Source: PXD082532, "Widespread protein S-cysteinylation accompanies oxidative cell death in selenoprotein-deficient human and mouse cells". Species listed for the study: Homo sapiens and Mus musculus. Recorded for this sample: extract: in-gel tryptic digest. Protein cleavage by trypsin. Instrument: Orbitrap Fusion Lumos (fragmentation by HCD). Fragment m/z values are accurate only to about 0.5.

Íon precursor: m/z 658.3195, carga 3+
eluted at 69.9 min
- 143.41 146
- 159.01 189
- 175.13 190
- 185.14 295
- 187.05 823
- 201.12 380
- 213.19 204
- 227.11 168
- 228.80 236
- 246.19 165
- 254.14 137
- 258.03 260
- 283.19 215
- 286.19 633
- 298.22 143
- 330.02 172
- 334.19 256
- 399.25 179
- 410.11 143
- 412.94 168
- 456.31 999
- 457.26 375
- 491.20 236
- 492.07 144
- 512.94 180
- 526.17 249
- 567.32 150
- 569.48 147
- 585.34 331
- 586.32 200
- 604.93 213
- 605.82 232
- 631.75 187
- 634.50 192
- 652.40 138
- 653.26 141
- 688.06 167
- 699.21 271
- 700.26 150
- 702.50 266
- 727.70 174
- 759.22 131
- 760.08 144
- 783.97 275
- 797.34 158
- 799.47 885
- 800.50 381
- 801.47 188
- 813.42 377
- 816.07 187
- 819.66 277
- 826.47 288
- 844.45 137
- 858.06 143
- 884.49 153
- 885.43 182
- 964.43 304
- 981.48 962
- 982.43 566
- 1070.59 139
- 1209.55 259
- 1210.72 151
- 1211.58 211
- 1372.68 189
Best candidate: GEVITTYC[+125.0477]PANNEPIAR (0.99)
Mods: N-ethylmaleimide on C8
Calculated monoisotopic mass: 1971.9360 Da
Matched intensity: 45%
Backbone bonds with an ion: 12 of 16
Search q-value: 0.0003
Observed mass: 1971.937 Da
Residues the ladder does not order: G1-E2, P14-I15
Interpreted peaks: y4 456.31 | y9 981.48 | b2 187.05 | b3 286.19 | y9 13C 982.43 | y7 813.42 | y4 13C 457.26 | y5 585.34 | y10 1209.55 | y4++ 228.80 | y9++ 491.20 | y1 175.13 | a2 159.01 | y11 1372.68 | b4 399.25 | y2 246.19 | y8 884.49 | y10 13C 1210.72 | y5-H2O 567.32 | parent-H2O+++ 652.40 | y14++ 844.45 | b13++ 759.22